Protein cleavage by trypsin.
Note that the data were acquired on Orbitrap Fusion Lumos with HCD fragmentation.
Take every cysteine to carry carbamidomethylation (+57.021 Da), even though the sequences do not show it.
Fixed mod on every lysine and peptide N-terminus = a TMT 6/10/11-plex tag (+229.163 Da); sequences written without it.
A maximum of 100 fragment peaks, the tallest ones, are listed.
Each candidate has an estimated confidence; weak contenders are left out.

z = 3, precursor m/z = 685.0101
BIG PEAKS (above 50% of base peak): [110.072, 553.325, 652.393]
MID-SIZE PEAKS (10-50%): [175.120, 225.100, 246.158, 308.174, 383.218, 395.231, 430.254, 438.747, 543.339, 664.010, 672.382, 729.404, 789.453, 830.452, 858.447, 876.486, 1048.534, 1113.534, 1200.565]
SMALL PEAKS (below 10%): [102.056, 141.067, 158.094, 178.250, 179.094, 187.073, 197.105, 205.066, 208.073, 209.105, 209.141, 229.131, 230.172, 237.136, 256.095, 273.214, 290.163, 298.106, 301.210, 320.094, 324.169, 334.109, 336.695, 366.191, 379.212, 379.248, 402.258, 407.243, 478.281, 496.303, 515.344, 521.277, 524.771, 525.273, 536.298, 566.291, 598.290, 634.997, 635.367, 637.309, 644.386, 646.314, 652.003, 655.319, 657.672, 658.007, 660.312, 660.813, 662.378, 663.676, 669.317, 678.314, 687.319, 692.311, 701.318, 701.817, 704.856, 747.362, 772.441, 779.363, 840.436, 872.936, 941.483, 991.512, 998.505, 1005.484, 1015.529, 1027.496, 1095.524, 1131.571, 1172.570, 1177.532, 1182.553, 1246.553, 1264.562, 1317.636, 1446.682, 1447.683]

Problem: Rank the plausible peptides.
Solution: AEIEGEM(+15.99)GDSHVGLHAR - 99%

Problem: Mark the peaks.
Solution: immonium E = 102.056, immonium H = 110.072, y1-NH3+ = 158.094, y1+ = 175.120, int. EG = 187.073, int. SH-CO = 197.105, int. M(+15.99)G = 205.066, int. HA = 209.105, int. HV-CO = 209.141, int. SH = 225.100, y2-NH3+ = 229.131, intact tag = 230.172, int. HV = 237.136, y2+ = 246.158, a1+ = 273.214, b1+ = 301.210, int. GLH = 308.174, int. M(+15.99)GD = 320.094, int. SHV = 324.169, int. GEM(+15.99) = 334.109, y3-NH3+ = 366.191, int. GLHA = 379.212, y3+ = 383.218, y7++ = 395.231, a2+ = 402.258, int. HVGL = 407.243, b2+ = 430.254, y8++ = 438.747, y4+ = 496.303, a3+ = 515.344, y10++ = 524.771, y10++ iso1 = 525.273, y5-NH3+ = 536.298, b3+ = 543.339, y5+ = 553.325, y11-CH4SO++ = 566.291, y11++ = 598.290, y6-NH3+ = 635.367, a4+ = 644.386, y6+ = 652.393, precursor-CH4SO+++ = 663.676, b4+ = 672.382, b11-H2O++ = 692.311, b11++ = 701.318, b11++ iso1 = 701.817, b5+ = 729.404, b13++ = 779.363, y7+ = 789.453, a6+ = 830.452, b6-H2O+ = 840.436, b6+ = 858.447, y8+ = 876.486, b7-CH4SO+ = 941.483, y9+ = 991.512, b8-CH4SO+ = 998.505, b7+ = 1005.484, y10+ = 1048.534, b9-CH4SO+ = 1113.534, y11-CH4SO+ = 1131.571, b9+ = 1177.532, b10-CH4SO+ = 1200.565, b10-H2O+ = 1246.553, b10+ = 1264.562, y13-CH4SO+ = 1317.636, y14-CH4SO+ = 1446.682, y14-CH4SO+ iso1 = 1447.683